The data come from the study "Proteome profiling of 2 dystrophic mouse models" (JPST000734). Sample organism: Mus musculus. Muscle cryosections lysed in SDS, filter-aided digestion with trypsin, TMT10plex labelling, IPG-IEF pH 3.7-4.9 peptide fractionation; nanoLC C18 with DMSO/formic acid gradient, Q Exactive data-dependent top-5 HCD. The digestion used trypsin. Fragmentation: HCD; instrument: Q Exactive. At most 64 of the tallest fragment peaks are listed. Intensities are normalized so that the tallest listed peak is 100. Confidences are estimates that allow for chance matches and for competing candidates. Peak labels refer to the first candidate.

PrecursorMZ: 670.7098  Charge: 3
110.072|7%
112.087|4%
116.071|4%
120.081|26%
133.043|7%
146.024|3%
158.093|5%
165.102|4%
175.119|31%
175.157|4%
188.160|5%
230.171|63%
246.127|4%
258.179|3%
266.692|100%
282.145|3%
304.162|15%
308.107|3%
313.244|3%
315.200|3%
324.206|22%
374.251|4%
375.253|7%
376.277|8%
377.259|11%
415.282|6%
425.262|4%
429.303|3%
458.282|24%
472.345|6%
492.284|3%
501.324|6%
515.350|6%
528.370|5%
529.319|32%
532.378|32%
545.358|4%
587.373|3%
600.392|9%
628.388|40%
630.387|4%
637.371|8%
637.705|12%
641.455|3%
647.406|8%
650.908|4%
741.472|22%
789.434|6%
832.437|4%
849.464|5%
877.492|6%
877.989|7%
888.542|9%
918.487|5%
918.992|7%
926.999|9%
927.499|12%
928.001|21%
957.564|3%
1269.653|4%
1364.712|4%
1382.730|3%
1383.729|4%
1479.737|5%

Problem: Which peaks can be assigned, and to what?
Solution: y1+ +R = 175.12, y2+ +K[+229.1629] = 532.38, y2++ = 266.69, y3+ +D = 647.41, y3++ = 324.21, y5+ +SD = 849.46, y8+ +FC[+57.0215]L = 1269.65, y9+ +L = 1382.73, b1+ +[+229.1629]-K[+100.0160] = 458.28, b2+ +A = 529.32, b3+ +V = 628.39, b4+ +L = 741.47, b5+ +F = 888.54, y1-NH3+ = 158.09, y2-NH3+ = 515.35, y2-NH3++ = 258.18, y3-H2O++ = 315.20, y5-NH3+ = 832.44, y9-H2O+ = 1364.71, a2+ = 501.32, a3+ = 600.39, int FC[+57.0215] = 308.11, imm(R-NH3) = 112.09, imm(F) = 120.08, imm(C(cam)) = 133.04, cleaved tag = 230.17, y9+ isotope = 1383.73

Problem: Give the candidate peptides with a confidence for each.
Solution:
* [+229.1629]-K[+100.0160]AVLFC[+57.0215]LSDDK[+229.1629]R (confidence 90%)

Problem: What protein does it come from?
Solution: Cofilin-2 (Cfl2, P45591), residues 34 to 45.

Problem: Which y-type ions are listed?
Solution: y1, y2, y3, y5, y8 and y9.

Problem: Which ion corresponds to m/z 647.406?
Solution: The m/z 647.406 peak is y3+, meaning the last 3 residues (DKR), charge 1+.

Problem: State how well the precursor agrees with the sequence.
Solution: A theoretical m/z of 670.7080 puts the error at +2.7 ppm.